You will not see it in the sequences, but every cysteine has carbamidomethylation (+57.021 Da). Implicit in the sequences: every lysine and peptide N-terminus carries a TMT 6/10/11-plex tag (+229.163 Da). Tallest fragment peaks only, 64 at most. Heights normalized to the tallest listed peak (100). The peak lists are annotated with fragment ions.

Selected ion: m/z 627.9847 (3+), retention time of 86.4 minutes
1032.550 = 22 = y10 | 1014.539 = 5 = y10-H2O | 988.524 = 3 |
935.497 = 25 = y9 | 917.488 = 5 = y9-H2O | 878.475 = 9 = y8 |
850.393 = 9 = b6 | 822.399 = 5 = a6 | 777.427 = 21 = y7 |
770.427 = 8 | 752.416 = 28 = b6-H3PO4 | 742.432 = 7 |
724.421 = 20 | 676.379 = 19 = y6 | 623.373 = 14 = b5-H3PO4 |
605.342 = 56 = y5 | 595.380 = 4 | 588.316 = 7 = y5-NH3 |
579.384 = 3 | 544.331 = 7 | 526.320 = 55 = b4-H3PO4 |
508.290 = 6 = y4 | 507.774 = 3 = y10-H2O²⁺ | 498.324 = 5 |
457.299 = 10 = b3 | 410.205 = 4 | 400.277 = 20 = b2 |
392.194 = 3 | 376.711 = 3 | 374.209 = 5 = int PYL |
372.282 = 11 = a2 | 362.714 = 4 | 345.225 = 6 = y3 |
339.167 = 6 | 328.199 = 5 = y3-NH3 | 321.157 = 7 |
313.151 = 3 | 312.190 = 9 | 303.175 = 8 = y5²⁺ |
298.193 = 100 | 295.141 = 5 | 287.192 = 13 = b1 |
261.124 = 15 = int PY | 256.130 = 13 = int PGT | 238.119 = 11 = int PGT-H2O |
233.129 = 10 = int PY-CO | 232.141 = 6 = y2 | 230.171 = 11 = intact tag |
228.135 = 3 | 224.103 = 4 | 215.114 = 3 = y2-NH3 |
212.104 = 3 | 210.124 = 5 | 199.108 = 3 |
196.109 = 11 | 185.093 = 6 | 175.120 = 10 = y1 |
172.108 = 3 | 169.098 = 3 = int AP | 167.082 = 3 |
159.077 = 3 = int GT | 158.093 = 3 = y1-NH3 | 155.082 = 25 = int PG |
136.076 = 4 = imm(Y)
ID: GLGS(+79.97)PEPGTTAPYLGR - 0.99
Mods: phosphorylation on S4 | Share of listed intensity explained: 67% | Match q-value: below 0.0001 | Protein match: Palmitoyltransferase ZDHHC5 (Zdhhc5, Q8VDZ4) | Position in protein: 618-633 | Precursor neutral mass: 1880.932 Da

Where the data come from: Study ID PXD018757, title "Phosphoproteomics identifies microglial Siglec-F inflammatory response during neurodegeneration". Sample species: Mus musculus. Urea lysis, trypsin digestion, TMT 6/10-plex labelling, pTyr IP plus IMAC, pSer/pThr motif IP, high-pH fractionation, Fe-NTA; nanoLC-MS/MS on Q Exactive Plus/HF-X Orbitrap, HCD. Proteolysis was carried out with trypsin. Which fragmentation method? HCD.